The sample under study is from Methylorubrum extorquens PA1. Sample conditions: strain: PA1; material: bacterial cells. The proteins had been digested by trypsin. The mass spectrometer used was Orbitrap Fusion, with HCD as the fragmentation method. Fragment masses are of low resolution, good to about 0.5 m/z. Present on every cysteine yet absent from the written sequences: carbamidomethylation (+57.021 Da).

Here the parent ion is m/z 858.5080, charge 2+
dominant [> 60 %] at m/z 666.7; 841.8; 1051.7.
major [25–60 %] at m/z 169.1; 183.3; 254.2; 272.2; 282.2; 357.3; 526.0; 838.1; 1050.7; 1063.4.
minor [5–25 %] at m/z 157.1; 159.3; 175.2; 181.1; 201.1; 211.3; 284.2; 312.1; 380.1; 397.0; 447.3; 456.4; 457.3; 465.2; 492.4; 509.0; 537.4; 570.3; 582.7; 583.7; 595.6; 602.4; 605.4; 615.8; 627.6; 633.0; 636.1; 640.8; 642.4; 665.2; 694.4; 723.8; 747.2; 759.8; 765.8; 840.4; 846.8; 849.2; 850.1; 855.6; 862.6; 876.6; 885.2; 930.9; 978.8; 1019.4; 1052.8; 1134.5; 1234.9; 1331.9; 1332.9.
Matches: {"SSPIPALPIEAALPALR": "99%"}
Modifications: none | Chemical formula: C79H134N20O22 | Calculated monoisotopic mass: 1714.9982 Da | Explained intensity: 28% | Bonds covered: 7 of 16 | Organism: Methylorubrum extorquens
Interpreted peaks: [(456.4, "y4"), (840.4, "y8"), (1050.7, "y10"), (526.0, "y10²⁺"), (582.7, "y11²⁺"), (1234.9, "y12"), (1331.9, "y13"), (272.2, "b3"), (876.6, "b9"), (254.2, "b3-H2O"), (357.3, "a4"), (157.1, "b2-H2O or y1-H2O"), (175.2, "y1 or b2"), (666.7, "y13²⁺ or b7")]